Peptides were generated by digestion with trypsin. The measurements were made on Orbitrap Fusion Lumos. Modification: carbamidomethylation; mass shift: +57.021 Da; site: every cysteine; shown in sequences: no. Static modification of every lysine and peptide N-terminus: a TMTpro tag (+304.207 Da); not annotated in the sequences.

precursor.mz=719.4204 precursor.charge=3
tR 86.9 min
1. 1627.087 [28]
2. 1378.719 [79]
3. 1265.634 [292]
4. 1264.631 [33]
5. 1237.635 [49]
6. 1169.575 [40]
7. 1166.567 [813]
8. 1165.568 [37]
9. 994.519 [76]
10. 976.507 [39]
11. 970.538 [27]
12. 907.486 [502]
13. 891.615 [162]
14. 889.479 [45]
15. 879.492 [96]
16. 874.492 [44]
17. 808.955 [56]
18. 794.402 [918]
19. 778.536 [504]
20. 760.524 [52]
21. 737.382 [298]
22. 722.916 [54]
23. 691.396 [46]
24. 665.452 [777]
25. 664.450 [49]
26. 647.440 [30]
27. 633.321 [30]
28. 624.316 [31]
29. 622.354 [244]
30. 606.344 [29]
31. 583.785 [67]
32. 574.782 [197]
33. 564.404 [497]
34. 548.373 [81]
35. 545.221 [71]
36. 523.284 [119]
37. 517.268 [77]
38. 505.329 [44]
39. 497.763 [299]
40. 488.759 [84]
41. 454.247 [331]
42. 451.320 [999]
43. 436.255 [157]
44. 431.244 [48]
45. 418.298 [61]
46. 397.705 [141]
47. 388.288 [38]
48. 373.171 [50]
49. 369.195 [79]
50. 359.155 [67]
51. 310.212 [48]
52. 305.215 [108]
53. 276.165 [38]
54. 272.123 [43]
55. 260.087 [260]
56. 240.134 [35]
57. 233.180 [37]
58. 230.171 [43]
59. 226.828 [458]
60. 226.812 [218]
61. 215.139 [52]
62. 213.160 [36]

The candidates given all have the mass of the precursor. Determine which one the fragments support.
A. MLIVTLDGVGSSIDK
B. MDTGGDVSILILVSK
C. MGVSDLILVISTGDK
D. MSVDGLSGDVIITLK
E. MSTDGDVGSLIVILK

Answer: D, MSVDGLSGDVIITLK.

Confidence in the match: confident, 99%
Identified fragments:
451.320: y1
564.404: y2
665.452: y3
778.536: y4
891.615: y5
436.255: b1
523.284: b2
622.354: b3
737.382: b4
794.402: b5
907.486: b6
994.519: b7
1166.567: b9
1265.634: b10
1378.719: b11
647.440: y3-H2O
760.524: y4-H2O
889.479: b6-H2O
976.507: b7-H2O
879.492: a6
1237.635: a10
213.160: internal VI
215.139: internal IT
260.087: internal SGD
272.123: internal VDG
359.155: internal SVDG
373.171: internal DGLS
305.215: whole tag